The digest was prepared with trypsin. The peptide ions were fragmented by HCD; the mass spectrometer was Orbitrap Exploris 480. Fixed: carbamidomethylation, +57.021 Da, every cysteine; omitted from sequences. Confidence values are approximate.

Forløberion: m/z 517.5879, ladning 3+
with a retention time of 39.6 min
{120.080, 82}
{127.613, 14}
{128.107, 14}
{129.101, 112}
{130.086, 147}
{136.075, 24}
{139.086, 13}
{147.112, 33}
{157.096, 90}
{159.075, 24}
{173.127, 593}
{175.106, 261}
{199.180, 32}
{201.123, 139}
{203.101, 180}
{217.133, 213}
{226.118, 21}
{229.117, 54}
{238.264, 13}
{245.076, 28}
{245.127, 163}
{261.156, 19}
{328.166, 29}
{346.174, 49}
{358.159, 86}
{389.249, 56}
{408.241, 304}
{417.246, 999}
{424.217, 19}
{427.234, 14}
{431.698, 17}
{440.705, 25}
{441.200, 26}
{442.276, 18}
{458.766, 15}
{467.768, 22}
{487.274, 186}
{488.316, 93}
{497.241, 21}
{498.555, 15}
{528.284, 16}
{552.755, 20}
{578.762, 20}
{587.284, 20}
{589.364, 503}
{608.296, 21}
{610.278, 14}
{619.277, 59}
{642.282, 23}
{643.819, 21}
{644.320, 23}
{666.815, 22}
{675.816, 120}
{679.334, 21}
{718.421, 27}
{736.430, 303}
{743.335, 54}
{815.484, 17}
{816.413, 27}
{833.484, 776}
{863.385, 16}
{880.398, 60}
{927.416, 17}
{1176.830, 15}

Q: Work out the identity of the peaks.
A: 147.112 [y1+] | 261.156 [y2+] | 424.217 [y3+] | 642.282 [y5+] | 743.335 [y6+] | 880.398 [y7+] | 440.705 [y7++] | 497.241 [y8++] | 619.277 [y10++] | 675.816 [y11++] | 201.123 [b2+] | 129.101 [y1-H2O+] | 130.086 [y1-NH3+] | 679.334 [y6-CH4SO+] | 863.385 [y7-NH3+] | 431.698 [y7-H2O++] | 552.755 [y9-H2O++] | 610.278 [y10-H2O++] | 643.819 [y11-CH4SO++] | 666.815 [y11-H2O++] | 173.127 [a2+] | 358.159 [internal LDE] | 136.075 [Y immonium] | 644.320 [y11-CH4SO++ 13C]

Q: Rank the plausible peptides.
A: SLLDEIHTAM[Oxidation]YNK
Estimated confidence: high

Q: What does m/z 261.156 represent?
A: At m/z 261.156: y2+, corresponding to the last 2 residues (NK), charge 1+.

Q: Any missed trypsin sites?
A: Missed sites: 0.